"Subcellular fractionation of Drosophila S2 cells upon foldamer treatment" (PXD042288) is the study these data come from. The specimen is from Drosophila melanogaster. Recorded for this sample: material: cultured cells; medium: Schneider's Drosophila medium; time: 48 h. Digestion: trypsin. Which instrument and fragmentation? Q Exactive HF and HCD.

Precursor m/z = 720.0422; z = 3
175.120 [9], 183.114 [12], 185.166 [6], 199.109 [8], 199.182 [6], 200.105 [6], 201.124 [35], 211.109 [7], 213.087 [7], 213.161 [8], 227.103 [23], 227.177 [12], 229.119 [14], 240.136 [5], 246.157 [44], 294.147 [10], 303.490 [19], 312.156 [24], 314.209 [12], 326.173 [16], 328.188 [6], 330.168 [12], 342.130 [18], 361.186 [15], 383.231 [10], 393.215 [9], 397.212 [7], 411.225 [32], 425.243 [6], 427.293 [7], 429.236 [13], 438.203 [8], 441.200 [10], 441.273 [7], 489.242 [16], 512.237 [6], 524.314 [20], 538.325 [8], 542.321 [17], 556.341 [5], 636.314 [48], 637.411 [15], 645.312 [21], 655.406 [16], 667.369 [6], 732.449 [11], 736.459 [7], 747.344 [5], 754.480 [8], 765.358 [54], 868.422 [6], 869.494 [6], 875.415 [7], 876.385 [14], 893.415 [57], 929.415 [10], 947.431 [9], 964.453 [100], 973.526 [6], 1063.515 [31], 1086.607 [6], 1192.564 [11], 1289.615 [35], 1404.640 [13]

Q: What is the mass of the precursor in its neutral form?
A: The m/z less the proton mass (1.00728), all multiplied by 3, is 2157.105 Da.

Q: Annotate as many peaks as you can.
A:
- y1, 175.120
- int VL-CO, 185.166
- int PE-CO, 199.109
- int LL-CO, 199.182
- int AQ, 200.105
- a2, 201.124
- b2-H2O, 211.109
- int DP, 213.087
- int VL, 213.161
- int PE, 227.103
- int LL, 227.177
- b2, 229.119
- y2, 246.157
- b3-H2O, 312.156
- int TVL, 314.209
- int PEV, 326.173
- int LVD, 328.188
- b3, 330.168
- int DPE, 342.130
- y3, 361.186
- int PEVA, 397.212
- b4-H2O, 411.225
- int LVDP, 425.243
- int TVLL, 427.293
- b4, 429.236
- y7-H2O^2, 438.203
- int VDPE, 441.200
- int LLVD, 441.273
- y4, 489.242
- b5-H2O, 524.314
- b5, 542.321
- y5, 636.314
- y11^2, 645.312
- b6, 655.406
- b7-H2O, 736.459
- y6-H2O, 747.344
- b7, 754.480
- y6, 765.358
- b8, 869.494
- y7-H2O, 875.415
- y7-NH3, 876.385
- y7, 893.415
- y8-NH3, 947.431
- y8, 964.453
- y9, 1063.515
- y10, 1192.564
- y11, 1289.615
- y12, 1404.640

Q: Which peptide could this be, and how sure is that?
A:
  EVTVLLVDPEVAQEFQDAR 0.99

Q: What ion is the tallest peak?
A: m/z 964.453 is y8: the last 8 residues (AQEFQDAR), charge 1+.

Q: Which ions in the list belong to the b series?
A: b2, b3, b4, b5, b6, b7 and b8.

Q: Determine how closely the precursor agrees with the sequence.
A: The error is +4.4 ppm, given a calculated m/z of 720.0391.

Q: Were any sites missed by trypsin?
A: Count: 0.